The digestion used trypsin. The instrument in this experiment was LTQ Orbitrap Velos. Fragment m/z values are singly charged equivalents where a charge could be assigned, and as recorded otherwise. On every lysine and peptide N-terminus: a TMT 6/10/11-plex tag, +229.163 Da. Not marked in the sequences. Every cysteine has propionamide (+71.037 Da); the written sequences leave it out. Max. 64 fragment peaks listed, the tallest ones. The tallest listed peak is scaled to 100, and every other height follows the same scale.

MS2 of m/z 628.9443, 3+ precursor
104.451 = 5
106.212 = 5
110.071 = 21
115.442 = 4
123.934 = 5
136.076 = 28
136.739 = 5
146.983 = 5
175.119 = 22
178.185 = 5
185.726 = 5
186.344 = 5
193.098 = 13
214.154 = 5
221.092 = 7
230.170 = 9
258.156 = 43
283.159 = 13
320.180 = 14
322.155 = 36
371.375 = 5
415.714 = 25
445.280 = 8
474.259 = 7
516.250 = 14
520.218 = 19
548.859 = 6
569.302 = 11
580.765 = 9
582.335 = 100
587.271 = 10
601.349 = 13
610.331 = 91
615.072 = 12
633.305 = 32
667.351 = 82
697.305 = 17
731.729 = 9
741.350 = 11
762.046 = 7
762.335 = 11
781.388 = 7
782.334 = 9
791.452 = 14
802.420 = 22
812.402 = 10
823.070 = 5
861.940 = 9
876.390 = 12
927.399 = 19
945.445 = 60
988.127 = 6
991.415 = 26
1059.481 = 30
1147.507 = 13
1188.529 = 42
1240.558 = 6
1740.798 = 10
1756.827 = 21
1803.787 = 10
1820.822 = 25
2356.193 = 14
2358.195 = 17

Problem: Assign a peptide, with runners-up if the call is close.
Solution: GWHGYDNELM(ox)DM(ox)R - 99%

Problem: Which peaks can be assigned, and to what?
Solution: 175.12 y1+, 322.16 y2+, 697.31 y5+, 610.33 b3+, 667.35 b4+, 415.71 b5++, 945.45 b6+, 1059.48 b7+, 1188.53 b8+, 782.33 b11++, 258.16 y2-CH4SO+, 520.22 y4-CH4SO+, 633.31 y5-CH4SO+, 876.39 y7-CH4SO+, 991.42 y8-CH4SO+, 812.40 b5-H2O+, 445.28 a2+, 582.34 a3+, 193.10 internal GY-CO, 221.09 internal GY, 110.07 H immonium, 136.08 Y immonium, 230.17 intact tag

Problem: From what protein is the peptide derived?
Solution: Glycerophosphocholine cholinephosphodiesterase ENPP6 (Enpp6, Q8BGN3), residues 352 to 364.

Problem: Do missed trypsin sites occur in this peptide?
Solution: No site was missed.